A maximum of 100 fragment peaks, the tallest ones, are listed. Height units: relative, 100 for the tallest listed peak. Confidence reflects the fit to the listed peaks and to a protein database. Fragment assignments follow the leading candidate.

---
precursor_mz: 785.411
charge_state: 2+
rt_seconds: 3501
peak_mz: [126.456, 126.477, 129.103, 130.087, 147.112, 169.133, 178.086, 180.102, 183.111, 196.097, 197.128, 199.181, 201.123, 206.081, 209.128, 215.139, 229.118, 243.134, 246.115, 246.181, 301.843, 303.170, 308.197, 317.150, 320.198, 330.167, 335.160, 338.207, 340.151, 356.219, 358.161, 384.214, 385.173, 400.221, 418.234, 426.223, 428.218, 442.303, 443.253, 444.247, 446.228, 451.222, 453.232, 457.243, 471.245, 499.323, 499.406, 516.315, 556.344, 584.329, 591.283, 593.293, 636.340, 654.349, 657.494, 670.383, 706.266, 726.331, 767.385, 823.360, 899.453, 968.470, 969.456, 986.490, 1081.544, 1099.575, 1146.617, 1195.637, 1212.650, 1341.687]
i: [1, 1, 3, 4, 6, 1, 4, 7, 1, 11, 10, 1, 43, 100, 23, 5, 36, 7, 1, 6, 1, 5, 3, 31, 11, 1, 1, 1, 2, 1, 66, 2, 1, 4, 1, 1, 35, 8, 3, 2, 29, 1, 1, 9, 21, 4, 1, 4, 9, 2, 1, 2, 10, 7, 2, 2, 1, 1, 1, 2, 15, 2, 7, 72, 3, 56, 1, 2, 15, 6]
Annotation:
mz,ion
147.112,y1
246.181,y2
442.303,y4
499.323,y5
556.344,y6
670.383,y7
899.453,y9
986.490,y10
1099.575,y11
1212.650,y12
1341.687,y13
229.118,b2
358.161,b3
471.245,b4
584.329,b5
129.103,y1-H2O
130.087,y1-NH3
968.470,y10-H2O
969.456,y10-NH3
1195.637,y12-NH3
340.151,b3-H2O
453.232,b4-H2O
201.123,a2
330.167,a3
169.133,internal PV-CO
197.128,internal PV
215.139,internal IE-CO
243.134,internal IE
338.207,internal IEI-H2O
356.219,internal IEI
Leading candidate: DIEILSDNNGGPVVK (confidence 99%)
Mods: none; Elemental formula: C67H112N18O25; Explained intensity: 56%; Bonds covered: 11 of 14; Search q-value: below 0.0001; Source protein: Fatty acid synthase subunit alpha (SMACR_00841, A0A8S8ZM27); Order taken from the database: D1-I2, D7-N8, P12-V13

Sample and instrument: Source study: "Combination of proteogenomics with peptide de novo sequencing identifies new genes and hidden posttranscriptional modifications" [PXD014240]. The sample originates from Sordaria macrospora. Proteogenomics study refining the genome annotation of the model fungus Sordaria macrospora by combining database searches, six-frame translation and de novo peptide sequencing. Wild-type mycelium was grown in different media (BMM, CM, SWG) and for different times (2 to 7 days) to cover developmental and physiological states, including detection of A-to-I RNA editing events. Conditions of this sample: strain: R19027 (wild type); genotype: wild type; genome: PRJNA391581; material: mycelium; time: 7 days; medium: BMM liquid medium; method: trypsin digestion, pH 8. Digestion enzyme: trypsin.